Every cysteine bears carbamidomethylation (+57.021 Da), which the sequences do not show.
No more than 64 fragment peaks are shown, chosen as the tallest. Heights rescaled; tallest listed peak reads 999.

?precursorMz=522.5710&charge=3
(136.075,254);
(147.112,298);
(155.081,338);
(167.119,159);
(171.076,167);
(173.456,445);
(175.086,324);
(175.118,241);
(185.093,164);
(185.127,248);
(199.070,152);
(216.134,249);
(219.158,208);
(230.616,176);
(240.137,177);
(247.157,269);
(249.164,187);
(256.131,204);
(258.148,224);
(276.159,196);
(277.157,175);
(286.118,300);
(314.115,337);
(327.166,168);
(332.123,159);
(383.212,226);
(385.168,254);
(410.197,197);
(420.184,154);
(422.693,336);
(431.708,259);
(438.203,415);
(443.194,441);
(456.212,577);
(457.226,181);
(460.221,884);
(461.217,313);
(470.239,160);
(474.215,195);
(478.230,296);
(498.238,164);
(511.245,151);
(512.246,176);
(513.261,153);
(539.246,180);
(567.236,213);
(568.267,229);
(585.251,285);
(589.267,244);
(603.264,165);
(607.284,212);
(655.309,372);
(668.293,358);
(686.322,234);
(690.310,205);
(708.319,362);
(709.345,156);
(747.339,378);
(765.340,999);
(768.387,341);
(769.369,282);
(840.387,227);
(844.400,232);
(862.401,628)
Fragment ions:
* 147.112 = y1 +K
* 276.159 = y2 +E
* 478.230 = y3 +W[Oxidation]
* 607.284 = y4 +E
* 708.319 = y5 +T
* 765.340 = y6 +G
* 862.401 = y7 +P
* 431.708 = y7^2
* 474.215 = b4
* 603.264 = b5 +E
* 258.148 = y2-H2O
* 460.221 = y3-H2O
* 230.616 = y3-H2O^2
* 589.267 = y4-H2O
* 690.310 = y5-H2O
* 747.339 = y6-H2O
* 844.400 = y7-H2O
* 422.693 = y7-H2O^2
* 199.070 = b2-H2O
* 327.166 = b3-H2O
* 456.212 = b4-H2O
* 585.251 = b5-H2O
* 840.387 = b8-H2O
* 155.081 = PG internal
* 216.134 = SK internal
* 256.131 = TPG internal
* 314.115 = EW[Oxidation]-H2O internal
* 332.123 = EW[Oxidation] internal
Best hit: ESKEETPGTEW[Oxidation]EK, probable, 90%
Modified residues: oxidation on W11
Molecular formula: C66H100N16O28
Calculated mass: 1564.6893 Da
Explained intensity: 51%
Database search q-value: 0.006
Precursor neutral mass: 1564.691 Da

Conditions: The sample was prepared from Mus musculus. Recorded for this sample: material: cerebral cortex; treatment: naive (no nerve injury); fraction: 5. Enzyme: trypsin. These are HCD spectra acquired on Orbitrap Fusion.